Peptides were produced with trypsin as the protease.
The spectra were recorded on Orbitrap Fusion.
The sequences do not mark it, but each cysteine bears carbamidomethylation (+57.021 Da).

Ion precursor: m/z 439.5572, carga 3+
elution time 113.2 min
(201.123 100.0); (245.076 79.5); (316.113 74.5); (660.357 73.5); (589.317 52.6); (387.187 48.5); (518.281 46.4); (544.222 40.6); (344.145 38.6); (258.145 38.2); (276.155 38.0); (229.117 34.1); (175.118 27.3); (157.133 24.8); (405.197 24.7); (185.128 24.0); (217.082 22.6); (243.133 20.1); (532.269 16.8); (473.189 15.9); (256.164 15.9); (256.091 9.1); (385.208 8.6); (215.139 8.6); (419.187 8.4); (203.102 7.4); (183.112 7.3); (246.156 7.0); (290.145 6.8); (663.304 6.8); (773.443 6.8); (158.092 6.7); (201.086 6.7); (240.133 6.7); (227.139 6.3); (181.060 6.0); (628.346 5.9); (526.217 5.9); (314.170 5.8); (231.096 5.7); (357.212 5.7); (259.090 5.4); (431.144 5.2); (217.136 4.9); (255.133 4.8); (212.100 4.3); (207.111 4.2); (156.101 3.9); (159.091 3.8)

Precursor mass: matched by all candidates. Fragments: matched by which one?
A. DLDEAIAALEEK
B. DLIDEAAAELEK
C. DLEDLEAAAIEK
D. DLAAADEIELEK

Answer: A

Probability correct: 99%
Interpreted peaks:
* 157.133 = internal AI-CO
* 185.128 = internal AI
* 201.086 = internal EA
* 201.123 = a(2)
* 203.102 = y(3)++
* 215.139 = internal LE-CO
* 217.082 = internal DE-CO
* 229.117 = b(2)
* 231.096 = internal EE-CO
* 243.133 = internal LE
* 245.076 = internal DE
* 256.164 = internal AIA
* 258.145 = y(2)-H2O
* 259.090 = internal EE
* 276.155 = y(2)
* 314.170 = internal EAI
* 316.113 = internal DEA
* 344.145 = b(3)
* 385.208 = internal EAIA
* 387.187 = y(3)-H2O
* 405.197 = y(3)
* 473.189 = b(4)
* 518.281 = y(4)
* 526.217 = b(5)-H2O
* 544.222 = b(5)
* 589.317 = y(5)
* 660.357 = y(6)
* 773.443 = y(7)